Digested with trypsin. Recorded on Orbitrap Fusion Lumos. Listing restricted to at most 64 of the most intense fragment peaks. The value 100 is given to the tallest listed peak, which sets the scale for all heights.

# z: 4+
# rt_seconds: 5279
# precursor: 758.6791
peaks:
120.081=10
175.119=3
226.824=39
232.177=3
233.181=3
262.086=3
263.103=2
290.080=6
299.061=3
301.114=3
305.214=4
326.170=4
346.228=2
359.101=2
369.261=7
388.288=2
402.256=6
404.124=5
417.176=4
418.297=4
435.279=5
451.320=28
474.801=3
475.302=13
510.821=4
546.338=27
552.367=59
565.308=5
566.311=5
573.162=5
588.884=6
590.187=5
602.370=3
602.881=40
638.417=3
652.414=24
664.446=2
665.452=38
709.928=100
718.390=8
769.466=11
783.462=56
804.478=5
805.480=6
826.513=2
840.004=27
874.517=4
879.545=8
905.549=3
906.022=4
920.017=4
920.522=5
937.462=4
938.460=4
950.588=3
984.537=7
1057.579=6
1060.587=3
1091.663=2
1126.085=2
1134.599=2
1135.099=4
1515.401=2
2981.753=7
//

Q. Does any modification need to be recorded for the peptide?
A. Yes, namely a TMTpro tag on the N-terminus, a TMTpro tag on K1, carbamidomethylation on C11 and a TMTpro tag on K19.

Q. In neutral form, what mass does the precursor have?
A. It comes to 3030.687 Da, via (m/z − 1.00728) × 4.

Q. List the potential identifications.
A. (tmtpro)-K(tmtpro)PDAALVDFLC(cam)ENADVITK(tmtpro) 99%

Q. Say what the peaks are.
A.
mz,ion
120.081,Imm-F
262.086,int(C(cam)E-CO)
263.103,int(DF)
290.080,int(C(cam)E)
301.114,int(NAD)
305.214,whole tag
369.261,b1++
404.124,int(C(cam)EN)
451.320,y1
475.302,b3++
510.821,b4++
546.338,b5++
552.367,y2
602.881,b6++
652.414,b7++
665.452,y3
709.928,b8++
783.462,b9++
840.004,b10++
879.545,y5
920.017,b11++
920.522,b11++ isotope
950.588,y6
984.537,b12++
1091.663,b5
1126.085,b15-NH3++
1134.599,b15++
1135.099,b15++ isotope

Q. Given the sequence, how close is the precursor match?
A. Since the calculated m/z is 758.6793, the error works out to -0.3 ppm.

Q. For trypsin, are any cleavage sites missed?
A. None were missed.